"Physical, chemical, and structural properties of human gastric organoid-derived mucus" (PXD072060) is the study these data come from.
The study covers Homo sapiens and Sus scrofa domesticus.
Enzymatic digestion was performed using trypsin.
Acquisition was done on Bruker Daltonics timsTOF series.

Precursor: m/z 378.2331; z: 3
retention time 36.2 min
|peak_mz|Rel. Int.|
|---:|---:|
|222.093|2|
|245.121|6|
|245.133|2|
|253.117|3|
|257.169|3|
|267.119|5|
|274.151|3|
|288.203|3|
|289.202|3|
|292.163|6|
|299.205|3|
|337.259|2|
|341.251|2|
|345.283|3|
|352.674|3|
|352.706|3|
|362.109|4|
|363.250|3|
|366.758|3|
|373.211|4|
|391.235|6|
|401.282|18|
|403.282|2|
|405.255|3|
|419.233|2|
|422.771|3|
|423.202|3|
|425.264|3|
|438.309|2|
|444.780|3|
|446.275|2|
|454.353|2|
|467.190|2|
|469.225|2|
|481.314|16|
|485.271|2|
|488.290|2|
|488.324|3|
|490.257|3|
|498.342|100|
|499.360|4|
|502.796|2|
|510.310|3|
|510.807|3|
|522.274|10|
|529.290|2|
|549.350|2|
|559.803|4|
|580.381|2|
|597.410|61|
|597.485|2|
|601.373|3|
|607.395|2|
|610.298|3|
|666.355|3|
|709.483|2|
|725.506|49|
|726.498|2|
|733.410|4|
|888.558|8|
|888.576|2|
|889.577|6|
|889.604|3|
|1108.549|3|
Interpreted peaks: [(288.203, "y2"), (401.282, "y3"), (498.342, "y4"), (597.410, "y5"), (299.205, "y5^2"), (423.202, "b3"), (481.314, "y4-NH3"), (580.381, "y5-NH3"), (488.290, "int. FQLV")]
Putative peptide: FFQLVPLLR
Match confidence: 98%
Calculated mass: 1131.6805 Da | Precursor error: -2.6 ppm | Cleavages seen: 5 of 8 | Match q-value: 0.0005 | Taxon: Sus scrofa | Measured neutral mass: 1131.677 Da